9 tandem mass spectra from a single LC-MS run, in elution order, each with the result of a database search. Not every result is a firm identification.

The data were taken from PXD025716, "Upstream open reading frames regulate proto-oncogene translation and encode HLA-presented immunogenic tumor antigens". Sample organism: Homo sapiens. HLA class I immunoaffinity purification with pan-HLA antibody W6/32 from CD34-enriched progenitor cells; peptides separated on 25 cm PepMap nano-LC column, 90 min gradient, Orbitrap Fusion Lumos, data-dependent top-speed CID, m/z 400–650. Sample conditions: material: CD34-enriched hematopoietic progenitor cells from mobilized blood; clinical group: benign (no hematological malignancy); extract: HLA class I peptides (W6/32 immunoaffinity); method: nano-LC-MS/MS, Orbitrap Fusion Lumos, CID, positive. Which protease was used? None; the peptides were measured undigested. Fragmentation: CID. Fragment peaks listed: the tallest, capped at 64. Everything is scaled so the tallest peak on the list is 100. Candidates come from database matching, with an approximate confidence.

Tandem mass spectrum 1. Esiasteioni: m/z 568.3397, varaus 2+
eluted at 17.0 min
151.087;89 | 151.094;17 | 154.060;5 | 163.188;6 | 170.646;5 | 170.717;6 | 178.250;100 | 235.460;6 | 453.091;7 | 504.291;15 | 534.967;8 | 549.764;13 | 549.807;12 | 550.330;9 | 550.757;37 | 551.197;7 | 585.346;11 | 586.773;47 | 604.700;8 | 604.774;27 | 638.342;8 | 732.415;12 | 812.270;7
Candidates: unidentified
Measured neutral mass: 1134.665 Da

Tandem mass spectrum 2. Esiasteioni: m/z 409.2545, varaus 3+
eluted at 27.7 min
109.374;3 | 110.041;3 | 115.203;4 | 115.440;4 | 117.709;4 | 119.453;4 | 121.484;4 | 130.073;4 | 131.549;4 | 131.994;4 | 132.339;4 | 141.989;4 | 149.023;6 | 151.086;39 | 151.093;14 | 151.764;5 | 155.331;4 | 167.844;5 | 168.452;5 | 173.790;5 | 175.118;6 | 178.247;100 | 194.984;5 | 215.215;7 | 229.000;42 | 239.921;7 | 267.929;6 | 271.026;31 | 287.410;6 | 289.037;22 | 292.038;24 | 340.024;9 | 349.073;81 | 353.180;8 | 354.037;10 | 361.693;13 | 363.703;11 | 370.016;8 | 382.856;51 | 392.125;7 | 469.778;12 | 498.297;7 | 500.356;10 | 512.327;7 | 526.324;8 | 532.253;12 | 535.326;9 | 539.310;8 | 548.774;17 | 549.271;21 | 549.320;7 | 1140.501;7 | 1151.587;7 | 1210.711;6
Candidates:
1. RLANRDLVLR (moderate)
Measured neutral mass: 1224.742 Da
Peak labels:
175.118  y1
363.703  b6 2+
469.778  b8 2+
500.356  y4
526.324  b9 2+
535.326  y9 2+

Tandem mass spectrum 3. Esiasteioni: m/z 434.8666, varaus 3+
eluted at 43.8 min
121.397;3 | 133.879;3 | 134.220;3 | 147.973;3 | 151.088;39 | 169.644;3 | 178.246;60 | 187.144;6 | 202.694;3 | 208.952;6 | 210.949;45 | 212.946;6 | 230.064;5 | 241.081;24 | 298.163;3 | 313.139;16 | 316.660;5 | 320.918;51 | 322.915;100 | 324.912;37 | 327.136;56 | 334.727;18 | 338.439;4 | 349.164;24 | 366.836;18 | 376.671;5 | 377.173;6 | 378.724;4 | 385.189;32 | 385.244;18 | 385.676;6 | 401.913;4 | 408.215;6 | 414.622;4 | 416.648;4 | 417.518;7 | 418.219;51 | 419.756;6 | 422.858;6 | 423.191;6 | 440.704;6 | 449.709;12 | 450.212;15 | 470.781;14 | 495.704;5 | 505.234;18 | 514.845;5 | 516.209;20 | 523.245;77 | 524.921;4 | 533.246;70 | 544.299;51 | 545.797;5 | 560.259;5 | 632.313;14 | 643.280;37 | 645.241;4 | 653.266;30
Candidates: no confident match
Measured neutral mass: 1301.578 Da

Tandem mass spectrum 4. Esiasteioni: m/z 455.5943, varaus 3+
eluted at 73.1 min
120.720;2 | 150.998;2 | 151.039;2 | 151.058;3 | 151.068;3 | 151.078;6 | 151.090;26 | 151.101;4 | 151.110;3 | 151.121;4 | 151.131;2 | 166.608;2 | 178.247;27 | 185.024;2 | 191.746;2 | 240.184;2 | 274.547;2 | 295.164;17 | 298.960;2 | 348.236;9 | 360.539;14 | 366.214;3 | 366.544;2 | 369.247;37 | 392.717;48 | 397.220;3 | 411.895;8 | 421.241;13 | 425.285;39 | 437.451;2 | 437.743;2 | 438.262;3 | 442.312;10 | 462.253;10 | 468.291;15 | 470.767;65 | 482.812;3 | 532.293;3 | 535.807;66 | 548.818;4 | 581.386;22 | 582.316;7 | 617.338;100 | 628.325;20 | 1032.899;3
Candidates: no reliable match
Measured neutral mass: 1363.761 Da

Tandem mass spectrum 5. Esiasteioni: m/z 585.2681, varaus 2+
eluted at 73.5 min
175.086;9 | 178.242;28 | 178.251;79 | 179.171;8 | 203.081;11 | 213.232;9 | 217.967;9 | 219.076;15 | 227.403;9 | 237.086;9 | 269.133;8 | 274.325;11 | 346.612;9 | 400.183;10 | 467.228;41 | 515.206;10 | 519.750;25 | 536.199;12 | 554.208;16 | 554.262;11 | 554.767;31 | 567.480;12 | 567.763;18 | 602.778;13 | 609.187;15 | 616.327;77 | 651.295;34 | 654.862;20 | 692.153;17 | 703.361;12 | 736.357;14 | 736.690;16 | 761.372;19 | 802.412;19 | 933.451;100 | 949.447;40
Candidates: unidentified
Measured neutral mass: 1168.522 Da

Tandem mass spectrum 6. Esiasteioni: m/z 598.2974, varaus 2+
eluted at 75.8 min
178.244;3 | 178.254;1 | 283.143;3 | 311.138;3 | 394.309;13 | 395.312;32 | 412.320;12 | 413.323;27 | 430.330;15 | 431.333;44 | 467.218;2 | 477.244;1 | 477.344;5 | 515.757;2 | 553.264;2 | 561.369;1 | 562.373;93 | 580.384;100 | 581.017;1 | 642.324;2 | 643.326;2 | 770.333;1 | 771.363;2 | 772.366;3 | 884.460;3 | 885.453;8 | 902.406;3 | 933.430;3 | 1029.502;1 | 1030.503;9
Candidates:
1. LPNNNHPDKF (very weak)
2. FYELVEPAEV (very weak)
More than one sequence is compatible with the scan.
Measured neutral mass: 1194.580 Da
Peak labels for the leading candidate:
515.757  b9 2+
553.264  b5
643.326  y5
902.406  b8
1030.503  b9

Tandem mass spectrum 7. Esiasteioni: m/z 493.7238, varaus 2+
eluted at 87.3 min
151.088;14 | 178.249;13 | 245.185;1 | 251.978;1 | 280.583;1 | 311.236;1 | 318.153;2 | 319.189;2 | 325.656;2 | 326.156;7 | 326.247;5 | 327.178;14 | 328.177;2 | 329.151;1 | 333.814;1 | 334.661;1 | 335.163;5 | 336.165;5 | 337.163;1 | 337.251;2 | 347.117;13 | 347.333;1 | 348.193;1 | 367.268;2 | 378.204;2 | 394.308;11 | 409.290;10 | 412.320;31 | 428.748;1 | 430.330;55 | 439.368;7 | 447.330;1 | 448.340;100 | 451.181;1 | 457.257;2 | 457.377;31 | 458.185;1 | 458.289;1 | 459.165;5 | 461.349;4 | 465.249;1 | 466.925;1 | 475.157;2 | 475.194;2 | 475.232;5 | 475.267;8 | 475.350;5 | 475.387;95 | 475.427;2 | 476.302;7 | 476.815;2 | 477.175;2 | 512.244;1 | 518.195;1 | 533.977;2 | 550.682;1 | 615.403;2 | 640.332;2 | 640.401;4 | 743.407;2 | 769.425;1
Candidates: unknown
Measured neutral mass: 985.433 Da

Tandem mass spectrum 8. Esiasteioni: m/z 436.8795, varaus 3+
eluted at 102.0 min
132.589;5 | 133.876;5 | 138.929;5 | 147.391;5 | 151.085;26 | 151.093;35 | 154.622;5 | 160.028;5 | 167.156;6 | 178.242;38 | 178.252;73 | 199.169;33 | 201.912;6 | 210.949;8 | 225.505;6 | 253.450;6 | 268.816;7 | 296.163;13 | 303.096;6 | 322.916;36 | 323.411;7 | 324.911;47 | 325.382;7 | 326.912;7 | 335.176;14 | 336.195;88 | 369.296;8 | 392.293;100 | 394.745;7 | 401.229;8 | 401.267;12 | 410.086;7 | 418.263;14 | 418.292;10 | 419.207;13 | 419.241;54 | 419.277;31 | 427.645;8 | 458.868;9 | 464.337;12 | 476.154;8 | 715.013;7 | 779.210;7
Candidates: not identified
Measured neutral mass: 1307.617 Da

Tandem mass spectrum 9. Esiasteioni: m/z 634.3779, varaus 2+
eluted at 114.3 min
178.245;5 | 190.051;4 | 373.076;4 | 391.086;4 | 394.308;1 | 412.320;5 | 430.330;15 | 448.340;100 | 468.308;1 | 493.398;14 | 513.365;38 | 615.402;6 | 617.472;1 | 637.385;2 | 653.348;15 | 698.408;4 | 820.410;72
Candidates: unassigned
Measured neutral mass: 1266.741 Da